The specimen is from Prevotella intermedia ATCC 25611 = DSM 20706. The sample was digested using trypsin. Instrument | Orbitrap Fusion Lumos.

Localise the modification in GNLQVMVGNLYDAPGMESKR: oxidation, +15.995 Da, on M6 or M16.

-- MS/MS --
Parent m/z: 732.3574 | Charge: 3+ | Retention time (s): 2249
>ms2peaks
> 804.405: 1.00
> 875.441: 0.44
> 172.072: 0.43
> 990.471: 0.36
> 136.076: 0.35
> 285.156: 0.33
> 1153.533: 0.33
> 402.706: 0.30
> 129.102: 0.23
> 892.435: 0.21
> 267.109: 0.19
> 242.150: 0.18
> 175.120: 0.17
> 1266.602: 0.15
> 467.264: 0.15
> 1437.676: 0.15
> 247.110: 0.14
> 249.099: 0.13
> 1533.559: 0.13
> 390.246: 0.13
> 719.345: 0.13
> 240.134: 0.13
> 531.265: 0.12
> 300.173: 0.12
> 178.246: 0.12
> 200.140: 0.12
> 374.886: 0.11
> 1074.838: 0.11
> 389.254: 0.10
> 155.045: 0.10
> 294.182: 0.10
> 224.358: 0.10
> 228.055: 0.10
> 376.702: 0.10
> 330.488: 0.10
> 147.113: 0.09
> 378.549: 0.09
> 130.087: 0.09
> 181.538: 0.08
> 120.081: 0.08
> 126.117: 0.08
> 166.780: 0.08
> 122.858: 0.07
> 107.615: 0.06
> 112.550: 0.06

The assignment to M6 agrees with y7 at 804.405, y8 at 875.441 and y9 at 990.471, while the assignment to M16 does not. The site is M6, that is, GNLQVM(+15.99)VGNLYDAPGMESKR.

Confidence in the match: high, 99%
Peak identities: 136.076 imm. Y | 155.045 b2-NH3 | 172.072 b2 | 175.120 y1 | 242.150 int. LQ | 247.110 int. VM(+15.99) | 285.156 b3 | 390.246 y3 | 402.706 y7 2+ | 719.345 y13 2+ | 804.405 y7 | 875.441 y8 | 990.471 y9 | 1153.533 y10 | 1437.676 y13